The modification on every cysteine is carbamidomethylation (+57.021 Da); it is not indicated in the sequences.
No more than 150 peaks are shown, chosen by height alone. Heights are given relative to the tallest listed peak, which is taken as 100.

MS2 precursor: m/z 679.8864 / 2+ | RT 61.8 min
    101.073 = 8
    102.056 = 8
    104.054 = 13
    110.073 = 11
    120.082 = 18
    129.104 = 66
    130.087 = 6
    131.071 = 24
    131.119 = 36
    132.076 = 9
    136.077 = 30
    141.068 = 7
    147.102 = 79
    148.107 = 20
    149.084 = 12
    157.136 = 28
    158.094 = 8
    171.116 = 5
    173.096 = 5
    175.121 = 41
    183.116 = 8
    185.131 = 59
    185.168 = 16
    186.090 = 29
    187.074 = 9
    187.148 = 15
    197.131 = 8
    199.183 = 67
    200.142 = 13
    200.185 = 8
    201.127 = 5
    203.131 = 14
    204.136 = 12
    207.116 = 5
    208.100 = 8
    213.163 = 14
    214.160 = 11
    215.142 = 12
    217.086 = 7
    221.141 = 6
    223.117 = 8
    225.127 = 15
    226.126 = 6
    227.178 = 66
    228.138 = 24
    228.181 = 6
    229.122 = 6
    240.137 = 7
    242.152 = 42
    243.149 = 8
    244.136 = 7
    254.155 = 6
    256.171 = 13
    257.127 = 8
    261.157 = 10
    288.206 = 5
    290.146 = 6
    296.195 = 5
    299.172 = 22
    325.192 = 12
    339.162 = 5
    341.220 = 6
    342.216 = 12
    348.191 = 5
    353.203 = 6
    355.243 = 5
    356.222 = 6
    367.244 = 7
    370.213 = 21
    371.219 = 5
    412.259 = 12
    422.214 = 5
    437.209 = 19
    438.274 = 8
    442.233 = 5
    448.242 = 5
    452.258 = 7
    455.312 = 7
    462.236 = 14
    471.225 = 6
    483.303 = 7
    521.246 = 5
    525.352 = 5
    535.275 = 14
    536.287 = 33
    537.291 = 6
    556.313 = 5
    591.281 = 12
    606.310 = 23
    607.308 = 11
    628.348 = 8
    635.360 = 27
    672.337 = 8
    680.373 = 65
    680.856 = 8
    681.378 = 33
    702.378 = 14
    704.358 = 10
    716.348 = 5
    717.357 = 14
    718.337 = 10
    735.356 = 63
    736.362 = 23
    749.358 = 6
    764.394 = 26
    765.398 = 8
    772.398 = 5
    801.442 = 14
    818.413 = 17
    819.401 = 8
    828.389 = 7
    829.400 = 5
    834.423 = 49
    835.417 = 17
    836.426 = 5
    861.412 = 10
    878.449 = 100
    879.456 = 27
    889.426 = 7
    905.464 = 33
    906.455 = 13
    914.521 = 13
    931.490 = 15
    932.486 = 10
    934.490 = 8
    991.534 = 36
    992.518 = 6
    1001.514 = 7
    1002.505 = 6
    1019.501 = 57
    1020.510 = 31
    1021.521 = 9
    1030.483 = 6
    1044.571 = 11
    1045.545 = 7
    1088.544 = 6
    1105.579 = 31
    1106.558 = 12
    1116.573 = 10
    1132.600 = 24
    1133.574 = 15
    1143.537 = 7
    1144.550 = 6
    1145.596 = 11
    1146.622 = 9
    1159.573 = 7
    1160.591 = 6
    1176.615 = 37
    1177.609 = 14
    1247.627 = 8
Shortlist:
1) LLINAVEASCIR 99%
Calculated monoisotopic mass: 1357.7388 Da | Share of listed intensity explained: 23% | Bonds covered: 10 of 11 | Cleavage: one end was not made by the enzyme | Order not shown by the fragments: none
Assignments: E immonium = 102.056 | y1-NH3 = 158.094 | y1 = 175.121 | a2 = 199.183 | a2 isotope = 200.185 | b2 = 227.178 | b2 isotope = 228.181 | y2 = 288.206 | int. LIN = 341.220 | int. LINA = 412.259 | y3 = 448.242 | b5 = 525.352 | y4 = 535.275 | y5 = 606.310 | y6 = 735.356 | y6 isotope = 736.362 | y7 = 834.423 | y8 = 905.464 | y9 = 1019.501 | y9 isotope = 1020.510 | y9 2nd isotope = 1021.521 | y10 = 1132.600

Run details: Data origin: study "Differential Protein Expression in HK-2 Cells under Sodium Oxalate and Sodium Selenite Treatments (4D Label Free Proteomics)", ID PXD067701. Species sampled: Homo sapiens. Sample details: strain: HK-2; material: cells. Protein cleavage by trypsin. Spectra were acquired by HCD fragmentation; the instrument was Q Exactive.